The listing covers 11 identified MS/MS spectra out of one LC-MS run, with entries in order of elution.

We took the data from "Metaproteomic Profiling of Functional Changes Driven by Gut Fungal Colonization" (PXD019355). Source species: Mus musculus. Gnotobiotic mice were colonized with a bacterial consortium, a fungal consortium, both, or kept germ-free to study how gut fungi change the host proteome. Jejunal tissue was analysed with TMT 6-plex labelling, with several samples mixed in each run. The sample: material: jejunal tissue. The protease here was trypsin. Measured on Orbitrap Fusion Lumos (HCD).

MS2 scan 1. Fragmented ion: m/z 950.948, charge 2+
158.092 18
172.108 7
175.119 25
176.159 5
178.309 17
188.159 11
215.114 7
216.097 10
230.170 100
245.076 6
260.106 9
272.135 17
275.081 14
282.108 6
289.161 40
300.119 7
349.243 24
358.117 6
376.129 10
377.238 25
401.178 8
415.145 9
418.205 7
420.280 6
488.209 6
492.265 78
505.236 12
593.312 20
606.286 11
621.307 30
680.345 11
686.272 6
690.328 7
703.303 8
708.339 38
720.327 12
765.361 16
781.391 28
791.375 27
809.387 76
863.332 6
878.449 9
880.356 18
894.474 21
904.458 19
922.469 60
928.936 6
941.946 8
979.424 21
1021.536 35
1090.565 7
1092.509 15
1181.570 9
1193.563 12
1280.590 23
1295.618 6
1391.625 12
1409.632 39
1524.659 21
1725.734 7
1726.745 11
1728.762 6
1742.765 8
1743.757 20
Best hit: (+229.16)-FDESTIVC(+57.02)NTSEGGR
Estimated probability: 99%
Also possible: none
Organism: Mus musculus
Peak annotations: y(1) = 175.119, y(3) = 289.161, y(4) = 418.205, y(5) = 505.236, y(6) = 606.286, y(7) = 720.327, y(8) = 880.356, y(9) = 979.424, y(10) = 1092.509, y(11) = 1193.563, y(12) = 1280.590, y(13) = 1409.632, y(14) = 1524.659, b(1) = 377.238, b(2) = 492.265, b(3) = 621.307, b(4) = 708.339, b(5) = 809.387, b(6) = 922.469, b(7) = 1021.536, b(8) = 1181.570, b(9) = 1295.618, y(1)-NH3 = 158.092, y(2)-NH3 = 215.114, y(3)-NH3 = 272.135, y(4)-NH3 = 401.178, y(5)-NH3 = 488.209, y(7)-NH3 = 703.303, y(8)-NH3 = 863.332, y(13)-H2O = 1391.625, b(4)-H2O = 690.328, b(5)-H2O = 791.375, b(6)-H2O = 904.458, a(1) = 349.243, a(3) = 593.312, a(4) = 680.345, a(5) = 781.391, a(6) = 894.474, parent-H2O++ = 941.946, NT internal = 216.097, DE internal = 245.076, VC(+57.02) internal = 260.106, C(+57.02)N internal = 275.081, C(+57.02)NT-H2O internal = 358.117, C(+57.02)NT internal = 376.129, tag ion = 230.170

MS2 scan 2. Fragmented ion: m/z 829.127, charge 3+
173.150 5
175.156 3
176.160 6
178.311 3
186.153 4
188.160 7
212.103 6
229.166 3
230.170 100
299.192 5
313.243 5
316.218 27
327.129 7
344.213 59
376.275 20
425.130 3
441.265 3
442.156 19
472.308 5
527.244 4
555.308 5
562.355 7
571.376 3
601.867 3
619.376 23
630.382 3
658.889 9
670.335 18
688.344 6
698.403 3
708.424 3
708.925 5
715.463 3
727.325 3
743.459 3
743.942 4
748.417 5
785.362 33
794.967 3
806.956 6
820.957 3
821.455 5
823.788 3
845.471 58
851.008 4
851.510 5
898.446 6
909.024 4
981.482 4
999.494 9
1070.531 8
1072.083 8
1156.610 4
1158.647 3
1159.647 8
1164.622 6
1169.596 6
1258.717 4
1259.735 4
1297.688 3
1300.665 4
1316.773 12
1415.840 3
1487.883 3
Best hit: (+229.16)-NPNDDLTAVGGK(+229.16)PEGWK(+229.16)
Estimated probability: 99%
Also possible: none
Peak annotations: y(1) = 376.275, y(2) = 562.355, y(3) = 619.376, y(4) = 748.417, y(5) = 845.471, y(6)++ = 601.867, y(7)++ = 630.382, y(8) = 1316.773, y(8)++ = 658.889, y(9) = 1415.840, y(9)++ = 708.424, y(10)++ = 743.942, y(12)++ = 851.008, b(1) = 344.213, b(2) = 441.265, b(3) = 555.308, b(4) = 670.335, b(5) = 785.362, b(6) = 898.446, b(7) = 999.494, b(8) = 1070.531, b(9) = 1169.596, b(12)++ = 820.957, b(7)-H2O = 981.482, a(1) = 316.218, PN internal = 212.103, PND internal = 327.129, PNDD internal = 442.156, GGK(+229.16) internal = 472.308, VGGK(+229.16) internal = 571.376, tag ion = 230.170, y(9)++ 13C = 708.925, b(12)++ 13C = 821.455, y(12)++ 13C = 851.510

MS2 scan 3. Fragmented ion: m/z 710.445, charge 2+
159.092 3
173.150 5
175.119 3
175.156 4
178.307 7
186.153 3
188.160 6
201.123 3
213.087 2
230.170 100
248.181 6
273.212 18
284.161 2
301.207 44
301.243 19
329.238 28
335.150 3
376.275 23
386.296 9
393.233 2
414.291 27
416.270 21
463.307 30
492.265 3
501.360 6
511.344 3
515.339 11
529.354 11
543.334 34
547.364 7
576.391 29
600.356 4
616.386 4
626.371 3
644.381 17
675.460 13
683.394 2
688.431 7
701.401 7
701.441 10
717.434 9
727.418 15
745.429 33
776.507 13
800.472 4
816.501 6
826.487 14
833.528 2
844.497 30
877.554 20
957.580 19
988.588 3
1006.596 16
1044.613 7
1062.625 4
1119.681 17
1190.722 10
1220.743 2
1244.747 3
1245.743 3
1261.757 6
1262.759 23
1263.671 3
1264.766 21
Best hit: (+229.16)-ALETTVLSK(+229.16)
Estimated probability: 99%
Also possible: none
Organism: Mus musculus
Peak annotations: y(1) = 376.275, y(2) = 463.307, y(3) = 576.391, y(4) = 675.460, y(5) = 776.507, y(6) = 877.554, y(7) = 1006.596, y(8) = 1119.681, b(1) = 301.207, b(2) = 414.291, b(3) = 543.334, b(4) = 644.381, b(5) = 745.429, b(6) = 844.497, b(7) = 957.580, b(8) = 1044.613, y(7)-H2O = 988.588, b(4)-H2O = 626.371, b(5)-H2O = 727.418, b(6)-H2O = 826.487, a(1) = 273.212, a(2) = 386.296, a(3) = 515.339, a(4) = 616.386, a(5) = 717.434, a(6) = 816.501, parent-H2O++ = 701.441, TV internal = 201.123, tag ion = 230.170

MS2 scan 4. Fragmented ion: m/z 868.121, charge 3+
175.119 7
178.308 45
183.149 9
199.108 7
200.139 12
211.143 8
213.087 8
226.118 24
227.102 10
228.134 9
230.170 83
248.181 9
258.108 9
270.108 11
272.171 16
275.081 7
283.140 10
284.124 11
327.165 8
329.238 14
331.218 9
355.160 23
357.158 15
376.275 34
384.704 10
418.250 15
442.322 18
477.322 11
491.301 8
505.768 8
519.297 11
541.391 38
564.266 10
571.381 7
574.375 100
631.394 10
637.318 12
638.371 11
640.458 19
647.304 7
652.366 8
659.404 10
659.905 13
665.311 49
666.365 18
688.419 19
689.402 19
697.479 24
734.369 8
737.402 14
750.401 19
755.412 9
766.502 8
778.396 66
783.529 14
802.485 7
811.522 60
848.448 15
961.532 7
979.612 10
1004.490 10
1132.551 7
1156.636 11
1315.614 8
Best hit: (+229.16)-SSC(+57.02)TLPEGANSLPQEIDPTK(+229.16)
Estimated probability: 99%
Also possible: none
Organism: Mus musculus
Peak annotations: y(1) = 376.275, y(2) = 477.322, y(3) = 574.375, y(4) = 689.402, y(5) = 802.485, y(8) = 1156.636, b(3) = 564.266, b(4) = 665.311, b(5) = 778.396, b(7) = 1004.490, b(9) = 1132.551, b(4)-H2O = 647.304, b(11)-H2O = 1315.614, a(4) = 637.318, a(5) = 750.401, EGA internal = 258.108, PEG internal = 284.124, PQE internal = 355.160, tag ion = 230.170

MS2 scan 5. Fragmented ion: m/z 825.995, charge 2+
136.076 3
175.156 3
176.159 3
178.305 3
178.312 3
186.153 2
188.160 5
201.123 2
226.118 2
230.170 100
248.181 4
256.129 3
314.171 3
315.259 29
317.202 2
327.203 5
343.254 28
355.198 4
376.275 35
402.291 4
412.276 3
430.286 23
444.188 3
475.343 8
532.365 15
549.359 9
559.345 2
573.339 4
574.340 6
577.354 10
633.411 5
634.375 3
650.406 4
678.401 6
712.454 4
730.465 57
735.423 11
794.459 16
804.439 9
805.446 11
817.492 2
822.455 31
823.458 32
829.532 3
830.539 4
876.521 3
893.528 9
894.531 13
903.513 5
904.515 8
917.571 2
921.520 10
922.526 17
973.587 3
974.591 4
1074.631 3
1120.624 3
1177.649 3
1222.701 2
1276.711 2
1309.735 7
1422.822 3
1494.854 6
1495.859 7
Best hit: (+229.16)-ISFTGSVPTGVK(+229.16)
Estimated probability: 99%
Also possible: none
Organism: Mus musculus
Peak annotations: y(1) = 376.275, y(2) = 475.343, y(3) = 532.365, y(4) = 633.411, y(5) = 730.465, y(6) = 829.532, y(8) = 973.587, y(9) = 1074.631, b(1) = 343.254, b(2) = 430.286, b(3) = 577.354, b(4) = 678.401, b(5) = 735.423, b(6) = 822.455, b(7) = 921.520, y(5)-H2O = 712.454, b(2)-H2O = 412.276, b(3)-H2O = 559.345, b(6)-H2O = 804.439, b(7)-H2O = 903.513, a(1) = 315.259, a(2) = 402.291, a(3) = 549.359, a(4) = 650.406, a(6) = 794.459, a(7) = 893.528, PTG internal = 256.129, VPTG internal = 355.198, tag ion = 230.170, b(6) 13C = 823.458

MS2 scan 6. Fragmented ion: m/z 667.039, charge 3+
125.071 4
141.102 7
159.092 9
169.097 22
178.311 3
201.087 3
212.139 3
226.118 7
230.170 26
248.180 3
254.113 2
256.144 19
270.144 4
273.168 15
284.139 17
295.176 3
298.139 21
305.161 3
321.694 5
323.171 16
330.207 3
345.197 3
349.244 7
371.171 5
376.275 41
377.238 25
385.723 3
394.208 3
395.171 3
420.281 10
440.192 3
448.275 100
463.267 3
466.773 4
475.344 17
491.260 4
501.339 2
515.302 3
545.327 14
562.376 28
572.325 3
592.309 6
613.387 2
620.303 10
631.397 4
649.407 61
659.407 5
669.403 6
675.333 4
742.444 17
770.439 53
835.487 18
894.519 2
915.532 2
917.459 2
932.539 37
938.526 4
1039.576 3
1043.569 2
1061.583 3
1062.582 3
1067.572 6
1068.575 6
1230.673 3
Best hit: (+229.16)-FAPPQPAEPWSSVK(+229.16)
Estimated probability: 99%
Also possible: none
Peak annotations: y(1) = 376.275, y(2) = 475.344, y(3) = 562.376, y(4) = 649.407, y(5) = 835.487, y(6) = 932.539, y(6)++ = 466.773, y(7) = 1061.583, b(1) = 377.238, b(2) = 448.275, b(3) = 545.327, b(5) = 770.439, b(7) = 938.526, b(8) = 1067.572, y(4)-H2O = 631.397, y(7)-H2O = 1043.569, a(1) = 349.244, a(2) = 420.281, a(5) = 742.444, a(8) = 1039.576, AP-CO internal = 141.102, AP internal = 169.097, AE internal = 201.087, PQ internal = 226.118, PW-CO internal = 256.144, PW internal = 284.139, PAE internal = 298.139, PPQ internal = 323.171, PWS internal = 371.171, APPQ internal = 394.208, PPQPA internal = 491.260, PPQPAE internal = 620.303, immonium W = 159.092, tag ion = 230.170, y(7) 13C = 1062.582, b(8) 13C = 1068.575

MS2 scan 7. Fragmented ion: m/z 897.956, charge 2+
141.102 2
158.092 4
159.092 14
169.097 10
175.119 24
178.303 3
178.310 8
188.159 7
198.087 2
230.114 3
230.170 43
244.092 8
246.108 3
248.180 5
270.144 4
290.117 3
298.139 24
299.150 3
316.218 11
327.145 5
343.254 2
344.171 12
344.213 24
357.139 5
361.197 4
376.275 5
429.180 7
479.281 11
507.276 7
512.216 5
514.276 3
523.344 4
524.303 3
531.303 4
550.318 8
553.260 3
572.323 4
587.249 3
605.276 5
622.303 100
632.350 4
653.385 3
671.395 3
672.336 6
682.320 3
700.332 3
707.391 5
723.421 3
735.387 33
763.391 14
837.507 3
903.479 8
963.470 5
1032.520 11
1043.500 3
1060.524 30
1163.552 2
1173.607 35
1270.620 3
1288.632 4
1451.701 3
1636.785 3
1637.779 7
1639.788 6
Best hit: (+229.16)-NYDIPAEMTGLWR
Estimated probability: 99%
Also possible: none
Organism: Mus musculus
Peak annotations: y(1) = 175.119, y(2) = 361.197, y(4) = 531.303, y(5) = 632.350, y(6) = 763.391, y(8) = 963.470, y(9) = 1060.524, y(10) = 1173.607, y(11) = 1288.632, y(12) = 1451.701, b(1) = 344.213, b(2) = 507.276, b(3) = 622.303, b(4) = 735.387, b(6) = 903.479, b(7) = 1032.520, b(8) = 1163.552, y(1)-NH3 = 158.092, y(2)-NH3 = 344.171, y(4)-NH3 = 514.276, y(9)-NH3 = 1043.500, y(11)-H2O = 1270.620, b(3)-NH3 = 605.276, a(1) = 316.218, a(2) = 479.281, a(4) = 707.391, PA-CO internal = 141.102, PA internal = 169.097, MTG internal = 290.117, PAE internal = 298.139, PAEM internal = 429.180, PAEMTG internal = 587.249, immonium W = 159.092, tag ion = 230.170

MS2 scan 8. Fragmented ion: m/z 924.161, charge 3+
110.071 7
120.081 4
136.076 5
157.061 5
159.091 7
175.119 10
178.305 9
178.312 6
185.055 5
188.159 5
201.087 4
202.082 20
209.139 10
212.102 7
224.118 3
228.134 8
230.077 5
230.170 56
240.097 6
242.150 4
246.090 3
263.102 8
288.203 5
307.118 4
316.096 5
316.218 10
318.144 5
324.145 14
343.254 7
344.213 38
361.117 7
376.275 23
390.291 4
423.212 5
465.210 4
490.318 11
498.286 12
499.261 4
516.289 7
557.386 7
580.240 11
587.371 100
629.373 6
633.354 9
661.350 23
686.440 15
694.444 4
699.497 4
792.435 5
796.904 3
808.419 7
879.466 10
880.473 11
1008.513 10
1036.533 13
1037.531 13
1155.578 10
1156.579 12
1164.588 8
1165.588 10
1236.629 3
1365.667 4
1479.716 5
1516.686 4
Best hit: (+229.16)-NPGYFDIQAENLGIWHVPNK(+229.16)
Estimated probability: 99%
Also possible: none
Peak annotations: y(1) = 376.275, y(2) = 490.318, y(3) = 587.371, y(4) = 686.440, b(1) = 344.213, b(3) = 498.286, b(4) = 661.350, b(5) = 808.419, b(7) = 1036.533, b(8) = 1164.588, a(1) = 316.218, a(4) = 633.354, AE internal = 201.087, PN internal = 212.102, NL internal = 228.134, IQ internal = 242.150, FD internal = 263.102, PGY internal = 318.144, WH internal = 324.145, WHV internal = 423.212, PGYF internal = 465.210, PGYFD internal = 580.240, immonium H = 110.071, immonium F = 120.081, immonium Y = 136.076, immonium W = 159.091, tag ion = 230.170, b(7) 13C = 1037.531, b(8) 13C = 1165.588

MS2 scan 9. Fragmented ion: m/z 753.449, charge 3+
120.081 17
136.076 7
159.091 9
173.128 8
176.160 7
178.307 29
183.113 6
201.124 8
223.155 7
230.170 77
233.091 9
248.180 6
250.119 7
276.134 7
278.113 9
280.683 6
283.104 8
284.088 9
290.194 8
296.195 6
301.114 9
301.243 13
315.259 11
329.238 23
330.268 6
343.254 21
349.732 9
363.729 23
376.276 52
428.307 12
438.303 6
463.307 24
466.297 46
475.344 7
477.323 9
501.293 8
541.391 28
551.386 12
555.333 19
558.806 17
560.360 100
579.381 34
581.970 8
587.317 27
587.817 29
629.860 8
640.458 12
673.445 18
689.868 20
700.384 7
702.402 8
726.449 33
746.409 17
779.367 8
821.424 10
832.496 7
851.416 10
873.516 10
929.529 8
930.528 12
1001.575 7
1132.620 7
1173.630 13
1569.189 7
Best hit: (+229.16)-VHIFFQDGLVTVIPSK(+229.16)
Estimated probability: 99%
Also possible: none
Organism: Mus musculus
Peak annotations: y(1) = 376.276, y(2) = 463.307, y(3) = 560.360, y(3)++ = 280.683, y(4) = 673.445, b(1) = 329.238, b(2) = 466.297, b(3) = 579.381, b(3)++ = 290.194, b(4) = 726.449, b(4)++ = 363.729, b(5) = 873.516, b(6) = 1001.575, b(6)++ = 501.293, b(7)++ = 558.806, b(8) = 1173.630, b(8)++ = 587.317, y(2)-H2O++ = 223.155, a(1) = 301.243, a(2) = 438.303, a(3) = 551.386, VT-CO internal = 173.128, VT-H2O internal = 183.113, VT internal = 201.124, FQ internal = 276.134, QDG internal = 301.114, immonium F = 120.081, tag ion = 230.170, b(8)++ 13C = 587.817
Probable co-eluting peptide: (+229.16)-LPDFINPVHYDLEVK(+229.16), charge 3, m/z 753.09; its peaks: y(2) = 475.344, b(3) = 555.333, b(4) = 702.402, y(5) = 832.496, b(6) = 929.529, y(7) = 1132.620

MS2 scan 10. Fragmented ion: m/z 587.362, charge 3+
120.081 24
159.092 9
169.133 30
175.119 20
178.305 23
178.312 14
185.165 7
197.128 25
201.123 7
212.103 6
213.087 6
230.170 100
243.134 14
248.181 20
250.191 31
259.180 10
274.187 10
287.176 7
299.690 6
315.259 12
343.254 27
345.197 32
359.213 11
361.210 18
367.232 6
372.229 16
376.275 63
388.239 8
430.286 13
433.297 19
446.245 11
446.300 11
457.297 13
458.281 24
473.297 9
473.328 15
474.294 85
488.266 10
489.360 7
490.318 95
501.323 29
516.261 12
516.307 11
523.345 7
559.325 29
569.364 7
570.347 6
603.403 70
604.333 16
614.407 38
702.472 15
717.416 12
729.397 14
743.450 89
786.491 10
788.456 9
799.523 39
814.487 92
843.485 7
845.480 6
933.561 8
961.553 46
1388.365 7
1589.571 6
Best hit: (+229.16)-GTLIEAFPVLGGK(+229.16)
Estimated probability: 99%
Also possible: none
Organism: Mus musculus
Peak annotations: y(1) = 376.275, y(2) = 433.297, y(3) = 490.318, y(4) = 603.403, y(5) = 702.472, y(6) = 799.523, b(2) = 388.239, b(3) = 501.323, b(4) = 614.407, b(5) = 743.450, b(6) = 814.487, b(7) = 961.553, y(3)-NH3 = 473.297, a(3) = 473.328, a(6) = 786.491, a(7) = 933.561, PV-CO internal = 169.133, PV internal = 197.128, IE internal = 243.134, PVLG internal = 367.232, immonium F = 120.081, tag ion = 230.170

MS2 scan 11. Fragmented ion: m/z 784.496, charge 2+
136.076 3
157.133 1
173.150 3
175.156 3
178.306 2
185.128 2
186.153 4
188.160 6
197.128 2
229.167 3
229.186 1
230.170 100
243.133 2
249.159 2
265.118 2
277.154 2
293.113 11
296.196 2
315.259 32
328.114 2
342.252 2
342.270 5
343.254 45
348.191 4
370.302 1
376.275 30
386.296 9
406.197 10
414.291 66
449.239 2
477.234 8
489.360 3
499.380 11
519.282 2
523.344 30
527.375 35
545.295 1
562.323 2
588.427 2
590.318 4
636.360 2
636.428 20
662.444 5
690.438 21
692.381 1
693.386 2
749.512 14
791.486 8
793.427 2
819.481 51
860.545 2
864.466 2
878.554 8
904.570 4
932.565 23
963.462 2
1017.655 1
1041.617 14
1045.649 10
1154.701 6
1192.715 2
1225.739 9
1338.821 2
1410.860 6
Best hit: (+229.16)-IAIYELLFK(+229.16)
Estimated probability: 99%
Also possible: none
Peak annotations: y(1) = 376.275, y(2) = 523.344, y(3) = 636.428, y(4) = 749.512, y(5) = 878.554, y(6) = 1041.617, y(7) = 1154.701, y(8) = 1225.739, b(1) = 343.254, b(2) = 414.291, b(3) = 527.375, b(4) = 690.438, b(5) = 819.481, b(6) = 932.565, b(7) = 1045.649, b(8) = 1192.715, y(5)-H2O = 860.545, a(1) = 315.259, a(2) = 386.296, a(3) = 499.380, a(4) = 662.444, a(5) = 791.486, a(6) = 904.570, a(7) = 1017.655, AI-CO internal = 157.133, AI internal = 185.128, EL internal = 243.133, IY-CO internal = 249.159, YE-CO internal = 265.118, IY internal = 277.154, YE internal = 293.113, AIY internal = 348.191, IYE internal = 406.197, AIYE internal = 477.234, IYEL internal = 519.282, immonium Y = 136.076, tag ion = 230.170